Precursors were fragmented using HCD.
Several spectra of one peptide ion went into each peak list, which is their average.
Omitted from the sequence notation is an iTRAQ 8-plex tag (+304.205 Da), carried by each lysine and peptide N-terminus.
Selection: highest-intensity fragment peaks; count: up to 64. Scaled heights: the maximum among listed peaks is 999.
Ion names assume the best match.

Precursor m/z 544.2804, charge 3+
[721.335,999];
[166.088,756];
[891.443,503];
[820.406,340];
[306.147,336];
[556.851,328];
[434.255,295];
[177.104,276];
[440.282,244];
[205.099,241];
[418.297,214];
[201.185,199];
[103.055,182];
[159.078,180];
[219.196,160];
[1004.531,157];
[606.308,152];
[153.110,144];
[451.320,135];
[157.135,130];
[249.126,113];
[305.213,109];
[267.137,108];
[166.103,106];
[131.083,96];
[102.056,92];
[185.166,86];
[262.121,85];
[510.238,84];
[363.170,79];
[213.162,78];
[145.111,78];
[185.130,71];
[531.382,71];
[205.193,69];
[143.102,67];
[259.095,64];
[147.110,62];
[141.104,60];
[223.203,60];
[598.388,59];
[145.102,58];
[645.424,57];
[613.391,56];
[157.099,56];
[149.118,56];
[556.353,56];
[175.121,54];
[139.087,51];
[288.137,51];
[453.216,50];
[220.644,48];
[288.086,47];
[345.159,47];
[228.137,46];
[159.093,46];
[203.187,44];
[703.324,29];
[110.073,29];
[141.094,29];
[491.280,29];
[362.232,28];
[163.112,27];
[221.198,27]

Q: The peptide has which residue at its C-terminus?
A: F = phenylalanine.

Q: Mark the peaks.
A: y1 at 166.088 | y2 at 267.137 | b1 at 434.255 | b2 at 491.280 | b3 at 606.308 | b4 at 721.335 | b5 at 820.406 | b6 at 891.443 | b7 at 1004.531 | y2-18 at 249.126 | y3-18 at 306.147 | y4-18 at 453.216 | y5-18 at 510.238 | b4-18 at 703.324 | int GT-28 at 131.083 | int VG at 157.099 | int AL-28 at 157.135 | int GT at 159.078 | int GF-28 at 177.104 | int AL at 185.130 | int LV-28 at 185.166 | int GF at 205.099 | int LV at 213.162 | int GFG at 262.121 | int GDD at 288.086 | int GFGT at 363.170 | imm(E) at 102.056 | intact tag at 305.213

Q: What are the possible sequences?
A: EGDDVALVGFGTF
Confidence: confident, 99%